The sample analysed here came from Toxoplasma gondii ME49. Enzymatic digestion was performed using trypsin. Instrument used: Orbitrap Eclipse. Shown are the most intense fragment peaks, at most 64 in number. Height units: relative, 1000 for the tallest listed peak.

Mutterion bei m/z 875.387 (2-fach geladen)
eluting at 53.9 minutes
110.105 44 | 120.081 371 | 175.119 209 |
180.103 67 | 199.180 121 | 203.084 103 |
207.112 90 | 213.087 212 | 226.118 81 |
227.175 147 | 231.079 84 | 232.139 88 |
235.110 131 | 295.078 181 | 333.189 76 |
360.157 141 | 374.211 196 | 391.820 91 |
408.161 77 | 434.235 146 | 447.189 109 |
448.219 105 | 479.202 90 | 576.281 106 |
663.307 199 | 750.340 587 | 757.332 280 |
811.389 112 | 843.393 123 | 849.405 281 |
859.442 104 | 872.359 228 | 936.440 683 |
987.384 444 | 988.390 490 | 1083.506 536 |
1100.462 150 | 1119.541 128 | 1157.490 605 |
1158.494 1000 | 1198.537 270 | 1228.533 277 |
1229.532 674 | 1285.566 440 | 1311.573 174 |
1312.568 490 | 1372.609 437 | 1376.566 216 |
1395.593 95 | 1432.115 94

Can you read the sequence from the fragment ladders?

With m/z 875.387 and charge 2+, the precursor has a neutral mass of 1748.759 Da.

y series from the C-terminal end, starting value H2O + H+ (19.018):
y1 175.119: +156.101 = R
y2 232.139: +57.020 = G
y4 448.219: +216.080 = a mass that would fit D + T, or E + S
y5 576.281: +128.062 = Q
y6 663.307: +87.026 = S
y7 750.340: +87.033 = S
y8 849.405: +99.065 = V
y9 936.440: +87.035 = S
y10 1083.506: +147.066 = F
y11 1198.537: +115.031 = D
y12 1285.566: +87.029 = S
y13 1372.609: +87.043 = S
Intact peptide (MH+) less the final y ion: 377.16 = a gap of unknown composition

From these steps alone: <gap 377.16>SSDFSVSSQ<gap 216.080>GR.

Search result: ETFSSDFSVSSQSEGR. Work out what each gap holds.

ETF accounts for the 377.16 gap (calc. 377.159).
SE accounts for the 216.080 gap (calc. 216.075).
Its calculated mass is 1748.749 Da, and the precursor gives 1748.759.

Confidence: very high
Peaks accounted for:
  120.081 imm F
  175.119 y1
  213.087 b2-H2O
  232.139 y2
  360.157 b3-H2O
  447.189 b4-H2O
  448.219 y4
  576.281 y5
  663.307 y6
  750.340 y7
  849.405 y8
  936.440 y9
  1083.506 y10
  1198.537 y11
  1285.566 y12
  1372.609 y13